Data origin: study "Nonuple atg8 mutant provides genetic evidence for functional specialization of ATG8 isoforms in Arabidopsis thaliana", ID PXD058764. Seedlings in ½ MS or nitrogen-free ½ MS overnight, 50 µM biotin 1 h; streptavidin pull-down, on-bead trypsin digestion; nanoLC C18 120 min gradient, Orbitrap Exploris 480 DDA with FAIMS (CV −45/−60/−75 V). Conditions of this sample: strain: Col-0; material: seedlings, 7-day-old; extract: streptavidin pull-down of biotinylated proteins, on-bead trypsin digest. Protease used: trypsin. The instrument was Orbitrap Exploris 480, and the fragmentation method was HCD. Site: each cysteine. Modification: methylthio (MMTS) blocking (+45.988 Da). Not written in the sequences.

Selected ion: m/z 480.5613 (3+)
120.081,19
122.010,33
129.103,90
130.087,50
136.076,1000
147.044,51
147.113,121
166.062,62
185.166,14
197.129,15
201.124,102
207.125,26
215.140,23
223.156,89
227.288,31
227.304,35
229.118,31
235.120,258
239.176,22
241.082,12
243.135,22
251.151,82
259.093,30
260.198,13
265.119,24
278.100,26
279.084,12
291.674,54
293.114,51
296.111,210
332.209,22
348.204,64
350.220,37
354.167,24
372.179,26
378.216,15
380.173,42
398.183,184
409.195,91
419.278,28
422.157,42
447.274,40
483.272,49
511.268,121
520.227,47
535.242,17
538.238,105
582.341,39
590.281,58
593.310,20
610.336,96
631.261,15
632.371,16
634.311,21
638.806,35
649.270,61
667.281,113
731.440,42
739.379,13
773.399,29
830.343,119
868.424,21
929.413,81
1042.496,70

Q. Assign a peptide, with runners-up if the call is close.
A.
#1 YPHIVYEELCK | 0.99

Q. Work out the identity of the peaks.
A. 129.103 [y1-H2O] | 130.087 [y1-NH3] | 136.076 [imm Y] | 147.113 [y1] | 207.125 [internal PH-CO] | 215.140 [internal EL-CO] | 223.156 [internal HI-CO] | 235.120 [internal PH] | 241.082 [internal EE-H2O] | 243.135 [internal EL] | 251.151 [internal HI] | 259.093 [internal EE] | 265.119 [internal YE-CO] | 278.100 [y2-H2O] | 279.084 [y2-NH3] | 293.114 [internal YE] | 296.111 [y2] | 348.204 [internal PHI] | 350.220 [internal HIV] | 354.167 [internal EEL-H2O] | 372.179 [internal EEL] | 380.173 [b3-H2O] | 398.183 [b3] | 409.195 [y3] | 422.157 [internal YEE] | 447.274 [internal PHIV] | 483.272 [a4] | 511.268 [b4] | 520.227 [y4-H2O] | 535.242 [internal YEEL] | 538.238 [y4] | 582.341 [a5] | 590.281 [y9^2] | 610.336 [b5] | 638.806 [y10^2] | 649.270 [y5-H2O] | 667.281 [y5] | 739.379 [internal PHIVYE] | 773.399 [b6] | 830.343 [y6] | 929.413 [y7] | 1042.496 [y8]

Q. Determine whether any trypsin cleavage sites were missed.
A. Missed sites: 0.

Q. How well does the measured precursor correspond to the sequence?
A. Theoretical m/z = 480.5614, thus error = -0.3 ppm.

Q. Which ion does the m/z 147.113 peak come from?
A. Ion y1 is the peak at m/z 147.113: the last residue (K), charge 1+.